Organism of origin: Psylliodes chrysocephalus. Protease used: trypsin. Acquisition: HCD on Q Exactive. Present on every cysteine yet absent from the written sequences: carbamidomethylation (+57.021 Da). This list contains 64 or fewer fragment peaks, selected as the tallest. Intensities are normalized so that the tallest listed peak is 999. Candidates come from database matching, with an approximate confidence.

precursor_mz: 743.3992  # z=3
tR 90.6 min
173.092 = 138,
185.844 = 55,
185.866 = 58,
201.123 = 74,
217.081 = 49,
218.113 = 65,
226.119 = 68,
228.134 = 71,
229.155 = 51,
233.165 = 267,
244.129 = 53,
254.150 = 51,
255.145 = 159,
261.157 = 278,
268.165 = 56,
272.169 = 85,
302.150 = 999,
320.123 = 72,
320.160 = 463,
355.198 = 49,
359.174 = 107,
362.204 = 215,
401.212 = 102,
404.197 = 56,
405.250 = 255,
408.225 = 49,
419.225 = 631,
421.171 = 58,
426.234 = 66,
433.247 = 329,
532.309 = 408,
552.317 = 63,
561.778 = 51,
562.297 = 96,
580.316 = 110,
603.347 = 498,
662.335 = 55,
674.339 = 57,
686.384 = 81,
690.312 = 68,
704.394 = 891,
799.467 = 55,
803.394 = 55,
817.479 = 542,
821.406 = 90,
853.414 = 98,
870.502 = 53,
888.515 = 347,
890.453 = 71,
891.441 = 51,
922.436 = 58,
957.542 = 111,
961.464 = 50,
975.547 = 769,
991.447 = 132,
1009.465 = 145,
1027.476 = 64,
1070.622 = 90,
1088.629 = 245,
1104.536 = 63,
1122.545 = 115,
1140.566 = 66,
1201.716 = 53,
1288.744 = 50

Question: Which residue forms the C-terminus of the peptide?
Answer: The residue is lysine (K).

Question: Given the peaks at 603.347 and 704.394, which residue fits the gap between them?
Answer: Here the gap is 101.047, a match for threonine (T) with its residue mass of 101.048.

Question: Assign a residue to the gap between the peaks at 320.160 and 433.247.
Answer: The gap amounts to 113.087; the matching residue is leucine or isoleucine (L/I) at residue mass 113.084.

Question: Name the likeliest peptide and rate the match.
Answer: ATFIFGDTSSLLSALTALGTNK
Certainty: 99%

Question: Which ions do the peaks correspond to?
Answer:
173.09  b2
201.12  internal SL
217.08  internal DT
244.13  y2-NH3
261.16  y2
302.15  b3-H2O
320.12  internal FGD
320.16  b3
362.20  y3
401.21  y4-H2O
405.25  a4
408.23  internal FIF
419.23  y4
421.17  internal FGDT
433.25  b4
532.31  y5
552.32  a5
562.30  b5-H2O
580.32  b5
603.35  y6
686.38  y7-H2O
704.39  y7
799.47  y8-H2O
817.48  y8
853.41  b8
870.50  y9-H2O
888.52  y9
922.44  b9-H2O
957.54  y10-H2O
975.55  y10
1009.47  b10-H2O
1027.48  b10
1070.62  y11-H2O
1088.63  y11
1122.55  b11-H2O
1140.57  b11
1201.72  y12
1288.74  y13